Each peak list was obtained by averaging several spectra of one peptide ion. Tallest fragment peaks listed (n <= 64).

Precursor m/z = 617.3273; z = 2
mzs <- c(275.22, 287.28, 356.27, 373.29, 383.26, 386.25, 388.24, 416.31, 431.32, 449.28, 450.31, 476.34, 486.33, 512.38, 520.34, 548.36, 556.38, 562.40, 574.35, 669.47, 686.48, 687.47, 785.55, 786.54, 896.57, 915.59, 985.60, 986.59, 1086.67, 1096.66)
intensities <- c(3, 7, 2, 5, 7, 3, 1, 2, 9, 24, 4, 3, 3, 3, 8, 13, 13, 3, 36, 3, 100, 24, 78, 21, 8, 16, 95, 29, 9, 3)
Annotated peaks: y4 = 476.34; y5²⁺ +P = 287.28; y6 +I = 686.48; y7 +V = 785.55; y9 +AE = 985.60; y10 +T = 1086.67; b4 = 449.28; b5 +V = 548.36; y5-NH3 = 556.38; y6-NH3 = 669.47; y8-H2O = 896.57; b4-H2O = 431.32; a5 = 520.34; b4 isotope = 450.31; y6 isotope = 687.47; y7 isotope = 786.54; y9 isotope = 986.59
Shortlist:
1. FTAEVIPVDSR	very high, 99%
PTMs: none
Elemental formula: C55H88N14O18
Matched intensity: 84%
Cleavages seen: 6 of 10
Stretches of unproven order: A3-E4, V8-R11

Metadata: Material from Zea mays was analysed. These are HCD spectra. Fragment m/z values are accurate only to about 0.5.